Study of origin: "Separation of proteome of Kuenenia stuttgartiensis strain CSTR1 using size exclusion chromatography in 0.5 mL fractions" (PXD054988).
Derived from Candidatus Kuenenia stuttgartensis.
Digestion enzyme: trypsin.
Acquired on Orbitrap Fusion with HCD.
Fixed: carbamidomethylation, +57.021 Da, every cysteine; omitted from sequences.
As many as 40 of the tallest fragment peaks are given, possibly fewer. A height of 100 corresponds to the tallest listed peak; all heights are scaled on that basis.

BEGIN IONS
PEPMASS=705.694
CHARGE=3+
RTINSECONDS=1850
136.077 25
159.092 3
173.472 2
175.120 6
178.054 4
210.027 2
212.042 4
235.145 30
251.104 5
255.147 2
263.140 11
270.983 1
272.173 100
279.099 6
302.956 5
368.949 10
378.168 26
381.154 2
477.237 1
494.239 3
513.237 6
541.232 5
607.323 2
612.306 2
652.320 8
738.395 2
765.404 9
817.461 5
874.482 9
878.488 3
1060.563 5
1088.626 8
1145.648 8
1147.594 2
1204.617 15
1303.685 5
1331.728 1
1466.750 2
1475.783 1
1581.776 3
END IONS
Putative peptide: YVDYVGSWGPLILGHADPR [very high]
Matched intensity: 77%
Cleavages seen: 12 of 18
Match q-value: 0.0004
Protein: Glutamate-1-semialdehyde 2,1-aminomutase (hemL, Q1Q3G1)
Protein positions: 81-99
Precursor neutral mass: 2114.060 Da
Residues whose order the peaks leave open: Y1-V2, G6-S7, P10-L11, G14-D17
Identified fragments: 136.077 (immonium Y), 159.092 (immonium W), 175.120 (y1), 235.145 (a2), 251.104 (internal-DY-CO), 255.147 (y2-NH3), 263.140 (b2), 272.173 (y2), 279.099 (internal-DY), 378.168 (b3), 381.154 (internal-GHAD), 477.237 (internal-VDYV), 513.237 (a4), 541.232 (b4), 652.320 (y6), 738.395 (y14²⁺), 765.404 (y7), 878.488 (y8), 1088.626 (y10), 1145.648 (y11), 1331.728 (y12), 1475.783 (y14)